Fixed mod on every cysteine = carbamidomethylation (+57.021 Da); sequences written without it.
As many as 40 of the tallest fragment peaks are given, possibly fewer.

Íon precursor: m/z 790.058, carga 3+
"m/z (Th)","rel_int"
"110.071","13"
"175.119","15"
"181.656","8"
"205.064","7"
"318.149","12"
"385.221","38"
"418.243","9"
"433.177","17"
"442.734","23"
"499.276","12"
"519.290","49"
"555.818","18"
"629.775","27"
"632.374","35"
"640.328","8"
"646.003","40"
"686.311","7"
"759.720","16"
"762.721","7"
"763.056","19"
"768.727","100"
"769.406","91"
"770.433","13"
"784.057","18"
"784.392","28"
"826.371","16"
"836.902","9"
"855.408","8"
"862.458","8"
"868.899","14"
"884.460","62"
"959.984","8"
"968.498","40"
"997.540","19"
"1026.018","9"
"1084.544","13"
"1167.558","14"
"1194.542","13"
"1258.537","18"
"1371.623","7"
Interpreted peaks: 175.12: y1 +R, 418.24: y4 +SGV, 519.29: y5 +T, 632.37: y6 +I, 385.22: y7 2+ +H, 884.46: y8 +D, 442.73: y8 2+, 997.54: y9 +I, 499.28: y9 2+, 555.82: y10 2+ +L, 862.46: y16 2+, 968.50: y18 2+ +PD, 1026.02: y19 2+ +D, 205.06: b2 +M[Oxidation]G, 318.15: b3 +L, 433.18: b4 +D, 1258.54: b12, 629.78: b12 2+, 1371.62: b13 +L, 686.31: b13 2+, 868.90: b16 2+ +IDH, 959.98: y18-NH3 2+, 1194.54: b12-CH4SO, 768.73: prec-CH4SO 3+, 784.06: prec-H2O 3+, 110.07: imm. H, 784.39: prec-H2O 3+ M+1
Top candidate: M[Oxidation]GLDPDRGGVEDLIDHITSGVR, 0.99
Modified residues: oxidation on M1 | Cleavages seen: 12 of 21 | Protein: GMP reductase (guaB1, P9WKI3) | Position in protein: 420-441 | Protein's organism: Mycobacterium tuberculosis | Precursor neutral mass: 2367.152 Da

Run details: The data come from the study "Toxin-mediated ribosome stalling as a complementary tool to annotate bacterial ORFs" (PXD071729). The biological material was derived from Mycobacterium tuberculosis H37Rv. The enzyme used for digestion was trypsin. Run on Orbitrap Eclipse.